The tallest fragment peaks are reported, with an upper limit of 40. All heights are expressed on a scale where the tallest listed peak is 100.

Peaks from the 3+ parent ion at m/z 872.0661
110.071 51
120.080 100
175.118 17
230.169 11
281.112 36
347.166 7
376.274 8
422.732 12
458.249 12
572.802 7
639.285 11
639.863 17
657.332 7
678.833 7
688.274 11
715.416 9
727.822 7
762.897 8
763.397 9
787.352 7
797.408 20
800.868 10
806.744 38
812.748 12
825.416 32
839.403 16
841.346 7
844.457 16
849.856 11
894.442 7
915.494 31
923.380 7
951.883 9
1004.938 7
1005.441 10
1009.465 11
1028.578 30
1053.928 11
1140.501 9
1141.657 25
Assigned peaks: 110.071 (H immonium); 175.118 (y(1)); 230.169 (intact tag); 347.166 (y(3)); 639.863 (b(10) 2+); 657.332 (y(6)-H3PO4); 688.274 (y(12)-H3PO4 2+); 715.416 (b(5)); 762.897 (b(12) 2+); 763.397 (b(12) 2+ M+1); 797.408 (b(13)-H3PO4 2+); 825.416 (y(8)-H3PO4); 839.403 (p-H3PO4 3+); 841.346 (y(14)-H2O 2+); 844.457 (b(6)); 915.494 (b(7)); 1004.938 (b(16)-H2O 2+); 1005.441 (b(16)-H2O 2+ M+1); 1028.578 (b(8)); 1141.657 (b(9))
Assignment: [+229.1629]-TIEAAEALLHMDS[+79.9663]PAS[+79.9663]LQGDR [0.99]
Modifications: a TMT 6/10/11-plex tag on the N-terminus, phosphorylation on S13 and phosphorylation on S16; Molecular formula: C101[13C]4H175N28[15N]O42P2S; Theoretical neutral mass: 2613.1750 Da; Backbone bonds with an ion: 9 of 20; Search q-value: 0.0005; Protein match: E74-like factor 2a (ets domain transcription factor) (elf2a, Q68EH3); Organism: Danio rerio; Neutral mass: 2613.176 Da

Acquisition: Origin (species): Danio rerio. The sample: material: liver; extract: IMAC phosphopeptide enrichment; tmt mix: wild type and elovl6 knockout livers. The digest was prepared with trypsin. Spectra from Q Exactive Plus, fragmentation method HCD.